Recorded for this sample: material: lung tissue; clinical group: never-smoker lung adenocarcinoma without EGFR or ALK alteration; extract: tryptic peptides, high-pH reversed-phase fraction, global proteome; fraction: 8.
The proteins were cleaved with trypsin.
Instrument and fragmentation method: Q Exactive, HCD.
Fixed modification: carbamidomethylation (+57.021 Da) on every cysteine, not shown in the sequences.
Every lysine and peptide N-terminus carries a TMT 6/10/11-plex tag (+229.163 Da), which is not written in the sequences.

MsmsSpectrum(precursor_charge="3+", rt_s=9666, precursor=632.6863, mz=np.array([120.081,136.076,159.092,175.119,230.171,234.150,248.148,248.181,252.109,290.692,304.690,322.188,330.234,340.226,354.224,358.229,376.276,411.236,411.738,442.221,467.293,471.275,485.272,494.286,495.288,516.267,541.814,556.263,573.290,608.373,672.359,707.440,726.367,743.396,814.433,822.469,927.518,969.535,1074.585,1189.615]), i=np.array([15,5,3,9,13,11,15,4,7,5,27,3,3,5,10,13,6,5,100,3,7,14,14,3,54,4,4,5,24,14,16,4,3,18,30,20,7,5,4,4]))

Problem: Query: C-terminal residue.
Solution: Arginine, symbol R.

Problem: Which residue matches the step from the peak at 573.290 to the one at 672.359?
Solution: Observed 99.069, residue mass 99.068, matched to valine (V).

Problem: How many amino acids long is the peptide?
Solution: A total of 15 residues.

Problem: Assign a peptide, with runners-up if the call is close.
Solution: QHLVDFLAAVGGHFR
P(correct): 99%
Not ruled out: none in contention

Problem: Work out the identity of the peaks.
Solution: 411.738 b5++, 495.288 b2, 814.433 y8, 304.690 b3++, 573.290 y5, 822.469 b5, 743.396 y7, 672.359 y6, 120.081 immonium F, 248.148 b2++, 485.272 b6++, 608.373 b3, 230.171 cleaved tag, 358.229 b1, 354.224 b4++, 175.119 y1, 467.293 a2, 927.518 y9, 252.109 internal-GGH, 556.263 y5-NH3, 969.535 b6, 516.267 y4, 1189.615 y11, 707.440 b4, 541.814 b7++, 1074.585 y10, 322.188 y2, 442.221 y3-NH3, 330.234 a1, 726.367 y7-NH3

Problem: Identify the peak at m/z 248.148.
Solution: For m/z 248.148, the assignment is b2++: the first 2 residues (QH), charge 2+.